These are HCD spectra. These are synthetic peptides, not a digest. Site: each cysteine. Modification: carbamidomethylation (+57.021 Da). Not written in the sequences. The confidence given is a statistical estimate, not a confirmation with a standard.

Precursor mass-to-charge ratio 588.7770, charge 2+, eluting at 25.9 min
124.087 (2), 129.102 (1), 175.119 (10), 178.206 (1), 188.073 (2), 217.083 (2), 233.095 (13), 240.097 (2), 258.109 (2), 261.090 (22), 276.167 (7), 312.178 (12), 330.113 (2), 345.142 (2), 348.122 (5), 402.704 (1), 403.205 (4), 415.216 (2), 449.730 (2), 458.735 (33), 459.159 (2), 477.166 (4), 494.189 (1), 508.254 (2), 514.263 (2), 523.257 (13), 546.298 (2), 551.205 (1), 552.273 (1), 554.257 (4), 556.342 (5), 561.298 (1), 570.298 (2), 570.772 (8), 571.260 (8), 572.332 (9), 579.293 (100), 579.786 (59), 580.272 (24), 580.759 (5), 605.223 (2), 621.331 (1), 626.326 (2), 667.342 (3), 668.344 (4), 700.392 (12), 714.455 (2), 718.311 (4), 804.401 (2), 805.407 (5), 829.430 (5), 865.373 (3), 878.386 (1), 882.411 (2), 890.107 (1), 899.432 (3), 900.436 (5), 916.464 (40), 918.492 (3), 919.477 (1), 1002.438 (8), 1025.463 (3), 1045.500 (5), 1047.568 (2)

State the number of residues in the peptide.
Number of residues: 9.

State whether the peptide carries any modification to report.
No, there is none to report.

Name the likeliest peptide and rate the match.
MESEQLFHR
Posterior probability: 0.99
Next best: nothing close

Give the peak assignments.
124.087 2 ?
129.102 1 ?
175.119 10 y1
178.206 1 ?
188.073 2 ?
217.083 2 internal ES
233.095 13 a2
240.097 2 internal EQ-H2O
258.109 2 internal EQ
261.090 22 b2
276.167 7 ?
312.178 12 y2
330.113 2 b3-H2O
345.142 2 internal SEQ
348.122 5 b3
402.704 1 ?
403.205 4 ?
415.216 2 y6++
449.730 2 y7-H2O++
458.735 33 y7++
459.159 2 b4-H2O
477.166 4 b4
494.189 1 ?
508.254 2 ?
514.263 2 ?
523.257 13 y8++
546.298 2 ?
551.205 1 ?
552.273 1 ?
554.257 4 ?
556.342 5 ?
561.298 1 ?
570.298 2 ?
570.772 8 ?
571.260 8 ?
572.332 9 y4
579.293 100 ?
579.786 59 ?
580.272 24 prec-NH3++
580.759 5 ?
605.223 2 b5
621.331 1 ?
626.326 2 ?
667.342 3 ?
668.344 4 ?
700.392 12 y5
714.455 2 ?
718.311 4 b6
804.401 2 ?
805.407 5 ?
829.430 5 y6
865.373 3 b7
878.386 1 ?
882.411 2 ?
890.107 1 ?
899.432 3 y7-NH3
900.436 5 ?
916.464 40 y7
918.492 3 ?
919.477 1 ?
1002.438 8 b8
1025.463 3 ?
1045.500 5 y8
1047.568 2 ?